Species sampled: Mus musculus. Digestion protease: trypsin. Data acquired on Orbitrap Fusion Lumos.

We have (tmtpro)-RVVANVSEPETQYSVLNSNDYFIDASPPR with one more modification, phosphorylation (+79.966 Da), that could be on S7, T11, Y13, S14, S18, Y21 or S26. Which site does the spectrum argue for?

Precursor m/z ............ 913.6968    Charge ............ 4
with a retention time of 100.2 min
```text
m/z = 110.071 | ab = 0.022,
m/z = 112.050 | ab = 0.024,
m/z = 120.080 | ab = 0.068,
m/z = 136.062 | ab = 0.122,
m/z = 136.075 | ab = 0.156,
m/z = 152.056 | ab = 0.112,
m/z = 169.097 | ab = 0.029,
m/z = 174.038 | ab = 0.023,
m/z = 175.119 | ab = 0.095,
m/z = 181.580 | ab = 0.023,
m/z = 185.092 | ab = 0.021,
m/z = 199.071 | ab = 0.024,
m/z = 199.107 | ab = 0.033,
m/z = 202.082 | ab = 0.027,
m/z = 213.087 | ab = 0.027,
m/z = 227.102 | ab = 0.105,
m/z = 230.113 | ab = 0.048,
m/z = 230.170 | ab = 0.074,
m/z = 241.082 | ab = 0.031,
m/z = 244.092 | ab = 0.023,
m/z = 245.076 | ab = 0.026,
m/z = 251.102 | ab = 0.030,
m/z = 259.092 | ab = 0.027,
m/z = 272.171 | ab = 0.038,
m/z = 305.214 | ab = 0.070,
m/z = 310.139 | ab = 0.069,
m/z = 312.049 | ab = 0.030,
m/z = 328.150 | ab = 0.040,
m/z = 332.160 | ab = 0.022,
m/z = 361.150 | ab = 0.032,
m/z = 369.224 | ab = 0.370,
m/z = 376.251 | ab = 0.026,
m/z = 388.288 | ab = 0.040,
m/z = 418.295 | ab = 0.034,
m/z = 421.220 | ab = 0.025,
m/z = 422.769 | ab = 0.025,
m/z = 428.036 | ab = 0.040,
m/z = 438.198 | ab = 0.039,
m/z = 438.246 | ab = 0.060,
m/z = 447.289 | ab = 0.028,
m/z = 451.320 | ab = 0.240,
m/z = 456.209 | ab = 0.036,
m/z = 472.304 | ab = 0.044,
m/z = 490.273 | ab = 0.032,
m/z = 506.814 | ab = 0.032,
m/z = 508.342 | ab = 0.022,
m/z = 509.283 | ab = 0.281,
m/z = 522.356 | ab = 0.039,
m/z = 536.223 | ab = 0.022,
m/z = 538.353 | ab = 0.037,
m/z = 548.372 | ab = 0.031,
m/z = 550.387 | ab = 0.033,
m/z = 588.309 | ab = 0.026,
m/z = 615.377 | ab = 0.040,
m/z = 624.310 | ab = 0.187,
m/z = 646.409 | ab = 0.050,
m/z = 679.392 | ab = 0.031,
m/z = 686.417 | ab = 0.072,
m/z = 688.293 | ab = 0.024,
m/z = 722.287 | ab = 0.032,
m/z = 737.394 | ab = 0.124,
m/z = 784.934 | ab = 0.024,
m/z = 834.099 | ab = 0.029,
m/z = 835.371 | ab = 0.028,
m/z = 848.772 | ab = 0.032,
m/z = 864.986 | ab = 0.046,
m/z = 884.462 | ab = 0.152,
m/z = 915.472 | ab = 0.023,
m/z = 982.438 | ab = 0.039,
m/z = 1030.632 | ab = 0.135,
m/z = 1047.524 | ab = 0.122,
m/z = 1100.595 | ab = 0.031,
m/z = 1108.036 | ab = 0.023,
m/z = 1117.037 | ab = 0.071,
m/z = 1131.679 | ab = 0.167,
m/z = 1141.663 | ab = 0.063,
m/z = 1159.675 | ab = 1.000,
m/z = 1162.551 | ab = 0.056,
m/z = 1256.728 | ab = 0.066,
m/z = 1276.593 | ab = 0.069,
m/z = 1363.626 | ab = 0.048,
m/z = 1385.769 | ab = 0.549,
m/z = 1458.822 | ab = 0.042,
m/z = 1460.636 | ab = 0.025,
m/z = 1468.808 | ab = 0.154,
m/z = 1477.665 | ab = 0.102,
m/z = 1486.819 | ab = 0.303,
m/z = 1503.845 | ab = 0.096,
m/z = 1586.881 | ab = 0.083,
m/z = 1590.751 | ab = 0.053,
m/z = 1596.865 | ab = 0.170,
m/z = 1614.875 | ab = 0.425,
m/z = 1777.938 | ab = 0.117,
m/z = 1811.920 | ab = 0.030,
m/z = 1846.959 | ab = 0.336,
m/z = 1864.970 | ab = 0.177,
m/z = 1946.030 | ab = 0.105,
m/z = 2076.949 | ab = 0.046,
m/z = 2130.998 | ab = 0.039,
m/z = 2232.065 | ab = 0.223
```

(tmtpro)-RVVANVSEPETQYSVLNSNDYFIDAS(ph)PPR, with S26 as the site. Compatible with y4 at 536.223, y7 at 835.371 and y8 at 982.438: S26. Not compatible: Y21. S26, not S18, is consistent with y4 at 536.223, y7 at 835.371 and y8 at 982.438. The signal assigned to y6 at 722.287, y8 at 982.438 and b14 at 1864.970 is compatible with S26 and not with S14.

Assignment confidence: 99%
Fragment annotation: 1159.68 -> b8 | 1385.77 -> b10 | 1614.88 -> b12 | 369.22 -> y3 | 1846.96 -> b14-H2O | 1486.82 -> b11 | 509.28 -> y5-H3PO4 | 624.31 -> y6-H3PO4 | 1864.97 -> b14 | 1596.87 -> b12-H2O | 1131.68 -> a8 | 136.08 -> imm(Y) | 1468.81 -> b11-H2O | 884.46 -> y8-H3PO4 | 1030.63 -> b7 | 737.39 -> y7-H3PO4 | 1047.52 -> y9-H3PO4 | 1777.94 -> b13 | 227.10 -> int(EP) | 1946.03 -> b15-H2O | 1477.67 -> y13-H3PO4 | 175.12 -> y1 | 1586.88 -> a12 | 305.21 -> intact tag | 310.14 -> int(PET-H2O) | 1276.59 -> y11-H3PO4 | 120.08 -> imm(F) | 1256.73 -> b9 | 1141.66 -> b8-H2O | 438.25 -> y4-H3PO4 | 1162.55 -> y10-H3PO4 | 1590.75 -> y14-H3PO4 | 230.11 -> int(TQ) | 1363.63 -> y12-H3PO4 | 472.30 -> b6^2 | 1458.82 -> a11 | 328.15 -> int(PET) | 982.44 -> y8 | 272.17 -> y2 | 456.21 -> int(PETQ) | 199.11 -> int(EP-CO) | 722.29 -> y6 | 506.81 -> b7-H2O^2 | 251.10 -> int(YS) | 835.37 -> y7 | 202.08 -> int(NS) | 422.77 -> b5^2 | 536.22 -> y4